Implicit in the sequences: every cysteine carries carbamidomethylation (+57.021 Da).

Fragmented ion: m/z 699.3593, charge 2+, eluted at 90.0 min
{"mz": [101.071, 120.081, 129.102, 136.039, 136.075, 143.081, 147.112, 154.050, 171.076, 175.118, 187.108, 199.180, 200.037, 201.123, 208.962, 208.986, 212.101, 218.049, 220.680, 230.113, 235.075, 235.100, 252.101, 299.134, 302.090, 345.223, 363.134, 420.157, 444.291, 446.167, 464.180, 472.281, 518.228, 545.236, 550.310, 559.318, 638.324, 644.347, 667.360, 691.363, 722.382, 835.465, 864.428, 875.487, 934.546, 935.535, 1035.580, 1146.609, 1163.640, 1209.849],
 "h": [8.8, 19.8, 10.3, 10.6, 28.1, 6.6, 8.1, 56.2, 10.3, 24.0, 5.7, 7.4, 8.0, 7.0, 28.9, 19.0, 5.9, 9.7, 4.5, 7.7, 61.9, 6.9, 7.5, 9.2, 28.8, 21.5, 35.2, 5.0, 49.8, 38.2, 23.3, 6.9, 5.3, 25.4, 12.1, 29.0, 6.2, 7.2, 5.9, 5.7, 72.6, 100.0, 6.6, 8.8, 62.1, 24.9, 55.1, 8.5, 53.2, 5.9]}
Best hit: SM(+15.99)QTVLYDVAVR (0.99)
Modifications: oxidation on M2
Chemical formula: C60H100N16O20S
Share of listed intensity explained: 63%
Bond coverage: 9 of 11
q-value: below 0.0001
Stretches of unproven order: S1-M2, A10-V11
Interpreted peaks: 101.071 (imm Q), 136.075 (imm Y), 171.076 (b2-CH4SO), 175.118 (y1), 201.123 (int TV), 212.101 (int QT-H2O), 230.113 (int QT), 235.075 (b2), 299.134 (b3-CH4SO), 345.223 (y3), 363.134 (b3), 444.291 (y4), 446.167 (b4-H2O), 464.180 (b4), 545.236 (b5-H2O), 559.318 (y5), 667.360 (p-CH4SO 2+), 722.382 (y6), 835.465 (y7), 1035.580 (y9), 1146.609 (y10-NH3), 1163.640 (y10)

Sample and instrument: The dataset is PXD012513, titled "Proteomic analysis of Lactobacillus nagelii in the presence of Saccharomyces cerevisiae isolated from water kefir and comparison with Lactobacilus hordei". The sample: organism: Liquorilactobacillus hordei; strain: TMW 1.1822; material: whole culture cells; treatment: none (single culture); time: 10 hour; medium: water kefir medium. Enzyme: trypsin. How were the spectra acquired? On Q Exactive HF, using HCD.